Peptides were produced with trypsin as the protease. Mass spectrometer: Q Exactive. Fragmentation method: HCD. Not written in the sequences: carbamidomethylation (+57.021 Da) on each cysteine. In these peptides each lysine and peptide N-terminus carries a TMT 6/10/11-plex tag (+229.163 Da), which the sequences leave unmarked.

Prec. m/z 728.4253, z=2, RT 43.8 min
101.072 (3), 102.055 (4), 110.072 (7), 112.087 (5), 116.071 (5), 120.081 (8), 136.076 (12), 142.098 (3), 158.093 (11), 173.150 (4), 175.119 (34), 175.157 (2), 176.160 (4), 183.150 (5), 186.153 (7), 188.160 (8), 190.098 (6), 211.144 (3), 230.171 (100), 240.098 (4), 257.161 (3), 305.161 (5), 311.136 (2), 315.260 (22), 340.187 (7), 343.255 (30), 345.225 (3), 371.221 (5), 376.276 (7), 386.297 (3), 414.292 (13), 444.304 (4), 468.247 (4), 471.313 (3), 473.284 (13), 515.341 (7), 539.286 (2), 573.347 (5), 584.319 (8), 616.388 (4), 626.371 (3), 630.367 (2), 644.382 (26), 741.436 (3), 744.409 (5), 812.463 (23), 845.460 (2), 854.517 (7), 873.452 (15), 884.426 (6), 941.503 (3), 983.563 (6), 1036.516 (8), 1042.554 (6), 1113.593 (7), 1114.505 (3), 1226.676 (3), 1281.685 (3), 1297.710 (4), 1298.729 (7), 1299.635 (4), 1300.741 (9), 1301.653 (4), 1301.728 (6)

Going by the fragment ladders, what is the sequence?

Precursor m/z 728.4253, charge 2+, neutral mass 1454.836 Da.

For the y series, read from the C-terminus and start from water plus a proton (19.018):
y1 175.119: +156.101 = R
y3 345.225: +170.106 = a gap consistent with A + V, or G + L/I
y4 473.284: +128.059 = Q
y? 812.463: +339.179 = a stretch of undetermined residues
y? 941.503: +129.040 = E
y? 1042.554: +101.051 = T
y? 1113.593: +71.039 = A
Step from the final y ion to the whole peptide (MH+): 342.25 = L/I with the terminal +229.16

From a start of one proton (1.007), the b ions read from the N-terminal end:
b1 343.255: +342.248 = L/I with the terminal +229.16
b2 414.292: +71.037 = A
b3 515.341: +101.049 = T
b4 644.382: +129.041 = E
b5 741.436: +97.054 = P
b6 854.517: +113.081 = L/I
b7 983.563: +129.046 = E

Partial sequence: LATEPLEQ[170.106 Da]R. L stands for leucine or isoleucine, which have the same mass.

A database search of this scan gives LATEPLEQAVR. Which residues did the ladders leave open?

170.106 = AV (calculated 170.106)
Calculated mass 1454.830 Da; observed 1454.836 Da.

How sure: very high
Peak identities: 175.119: y(1)+ | 345.225: y(3)+ | 473.284: y(4)+ | 812.463: y(7)+ | 941.503: y(8)+ | 1042.554: y(9)+ | 1113.593: y(10)+ | 343.255: b(1)+ | 414.292: b(2)+ | 515.341: b(3)+ | 644.382: b(4)+ | 741.436: b(5)+ | 854.517: b(6)+ | 983.563: b(7)+ | 158.093: y(1)-NH3+ | 257.161: y(2)-NH3+ | 584.319: y(5)-H2O+ | 626.371: b(4)-H2O+ | 315.260: a(1)+ | 386.297: a(2)+ | 616.388: a(4)+ | 183.150: int(PL-CO) | 211.144: int(PL) | 340.187: int(EPL) | 468.247: int(PLEQ) | 539.286: int(PLEQA) | 101.072: immonium Q | 102.055: immonium E | 112.087: immonium R-NH3 | 230.171: tag ion
Another precursor seems to contribute: LTEGNEYVFR, 2+, precursor 728.89. Ions: 444.304: b(2)+ | 573.347: b(3)+ | 630.367: b(4)+ | 744.409: b(5)+ | 873.452: b(6)+ | 884.426: y(7)+ | 1036.516: b(7)+